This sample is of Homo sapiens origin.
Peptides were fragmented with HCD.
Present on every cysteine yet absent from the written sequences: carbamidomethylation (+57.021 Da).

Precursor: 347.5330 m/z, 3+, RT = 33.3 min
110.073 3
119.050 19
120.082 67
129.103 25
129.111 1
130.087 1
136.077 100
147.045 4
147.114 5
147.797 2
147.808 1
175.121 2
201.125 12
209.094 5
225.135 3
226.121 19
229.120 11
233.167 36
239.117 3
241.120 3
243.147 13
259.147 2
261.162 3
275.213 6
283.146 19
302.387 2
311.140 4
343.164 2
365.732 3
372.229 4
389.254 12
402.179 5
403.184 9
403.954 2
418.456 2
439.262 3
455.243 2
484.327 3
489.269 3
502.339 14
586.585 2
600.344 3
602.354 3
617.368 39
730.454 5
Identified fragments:
* 120.082 = immonium F
* 129.103 = y1-H2O
* 130.087 = y1-NH3
* 136.077 = immonium Y
* 147.114 = y1
* 201.125 = internal-ID-CO
* 229.120 = internal-ID
* 233.167 = internal-FI-CO
* 243.147 = internal-NK
* 261.162 = internal-FI
* 275.213 = y2
* 283.146 = a2
* 311.140 = b2
* 343.164 = internal-DLN
* 365.732 = y6^2
* 372.229 = y3-NH3
* 389.254 = y3
* 439.262 = y7^2
* 484.327 = y4-H2O
* 502.339 = y4
* 600.344 = y5-NH3
* 617.368 = y5
* 730.454 = y6
Candidates:
* YFIDLNKK (almost certain)
Precursor mass error: +6.7 ppm
Matched intensity: 80%
Measured neutral mass: 1039.577 Da